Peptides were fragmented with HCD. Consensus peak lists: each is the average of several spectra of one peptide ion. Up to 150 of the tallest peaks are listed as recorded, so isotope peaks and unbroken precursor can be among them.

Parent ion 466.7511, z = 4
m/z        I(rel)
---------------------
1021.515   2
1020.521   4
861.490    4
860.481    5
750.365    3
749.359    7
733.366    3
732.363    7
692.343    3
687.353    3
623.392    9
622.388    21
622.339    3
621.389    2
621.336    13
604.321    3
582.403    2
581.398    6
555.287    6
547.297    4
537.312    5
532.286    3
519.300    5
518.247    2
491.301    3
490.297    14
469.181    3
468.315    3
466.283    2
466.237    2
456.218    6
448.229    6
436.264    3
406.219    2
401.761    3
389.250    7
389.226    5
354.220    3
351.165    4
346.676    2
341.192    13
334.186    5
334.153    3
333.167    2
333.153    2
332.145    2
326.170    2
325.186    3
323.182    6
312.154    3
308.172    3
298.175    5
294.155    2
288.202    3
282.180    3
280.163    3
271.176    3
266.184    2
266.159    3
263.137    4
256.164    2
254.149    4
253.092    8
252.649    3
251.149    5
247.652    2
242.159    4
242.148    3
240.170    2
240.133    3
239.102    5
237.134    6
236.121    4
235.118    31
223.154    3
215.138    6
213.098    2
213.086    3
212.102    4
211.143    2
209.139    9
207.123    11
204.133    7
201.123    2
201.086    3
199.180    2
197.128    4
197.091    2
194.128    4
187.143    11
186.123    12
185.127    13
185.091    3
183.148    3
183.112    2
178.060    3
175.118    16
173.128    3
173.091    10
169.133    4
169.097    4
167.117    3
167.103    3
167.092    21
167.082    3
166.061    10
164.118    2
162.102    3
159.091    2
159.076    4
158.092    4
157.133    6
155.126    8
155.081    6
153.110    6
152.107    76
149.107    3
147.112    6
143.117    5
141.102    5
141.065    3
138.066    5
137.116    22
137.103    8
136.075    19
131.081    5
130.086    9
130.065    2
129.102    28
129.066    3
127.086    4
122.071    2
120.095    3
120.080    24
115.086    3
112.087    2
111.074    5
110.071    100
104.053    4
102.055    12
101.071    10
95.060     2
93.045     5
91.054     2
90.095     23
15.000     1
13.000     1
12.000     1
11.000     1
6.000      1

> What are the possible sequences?
TK[+68.0262]PHVNVGTIGHVDHGK - high

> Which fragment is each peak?
147.112 y(1), 204.133 y(2), 341.192 y(3), 456.218 y(4), 555.287 y(5), 692.343 y(6), 346.676 y(6)++, 749.359 y(7), 1020.521 y(10), 298.175 b(2), 532.286 b(4), 129.102 y(1)-H2O, 130.086 y(1)-NH3, 186.123 y(2)-H2O, 323.182 y(3)-H2O, 280.163 b(2)-H2O, 294.155 int GHV, 308.172 int IGH, 334.186 int PHV, 448.229 int PHVN, 547.297 int PHVNV, 604.321 int PHVNVG, 110.071 H immonium, 111.074 H immonium iso1, 750.365 y(7) iso1, 1021.515 y(10) iso1

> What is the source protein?
Elongation factor Tu 2 (tufB, P0CE48), residues 9 to 25; the same sequence is also encoded elsewhere (other genes: 1).

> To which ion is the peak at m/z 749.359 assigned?
That's y(7) at m/z 749.359, in other words the last 7 residues (GHVDHGK), charge 1+.